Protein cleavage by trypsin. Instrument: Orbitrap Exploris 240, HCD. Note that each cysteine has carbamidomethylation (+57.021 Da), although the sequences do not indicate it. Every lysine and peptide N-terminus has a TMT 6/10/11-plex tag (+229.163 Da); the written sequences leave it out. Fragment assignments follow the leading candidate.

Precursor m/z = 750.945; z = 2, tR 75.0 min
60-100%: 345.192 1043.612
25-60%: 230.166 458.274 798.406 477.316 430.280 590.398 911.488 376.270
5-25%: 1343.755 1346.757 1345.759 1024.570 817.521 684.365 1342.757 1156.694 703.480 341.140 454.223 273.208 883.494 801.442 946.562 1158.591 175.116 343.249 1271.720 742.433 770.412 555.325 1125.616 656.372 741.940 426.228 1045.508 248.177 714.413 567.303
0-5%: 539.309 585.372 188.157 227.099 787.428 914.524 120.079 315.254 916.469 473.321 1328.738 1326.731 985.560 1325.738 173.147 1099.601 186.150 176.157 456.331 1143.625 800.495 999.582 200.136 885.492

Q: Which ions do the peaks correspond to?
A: 376.27 y1+, 477.32 y2+, 590.40 y3+, 703.48 y4+, 817.52 y5+, 946.56 y6+, 1043.61 y7+, 1156.69 y8+, 345.19 b1+, 458.27 b2+, 555.33 b3+, 684.37 b4+, 798.41 b5+, 911.49 b6+, 1024.57 b7+, 1125.62 b8+, 800.50 y5-NH3+, 430.28 a2+, 656.37 a4+, 770.41 a5+, 883.49 a6+, 741.94 prec-H2O++, 742.43 prec-NH3++, 227.10 internal PE, 341.14 internal PEN, 454.22 internal LPEN, 567.30 internal PENLL, 230.17 intact tag

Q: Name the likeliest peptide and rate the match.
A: DLPENLLTK
Match confidence: secure

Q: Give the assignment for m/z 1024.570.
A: m/z 1024.570 is assigned as b7+, that is, the first 7 residues (DLPENLL), charge 1+.

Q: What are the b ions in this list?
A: b1, b2, b3, b4, b5, b6, b7 and b8.

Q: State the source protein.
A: RalA-binding protein 1 (Ralbp1, Q62172), residues 273 to 281.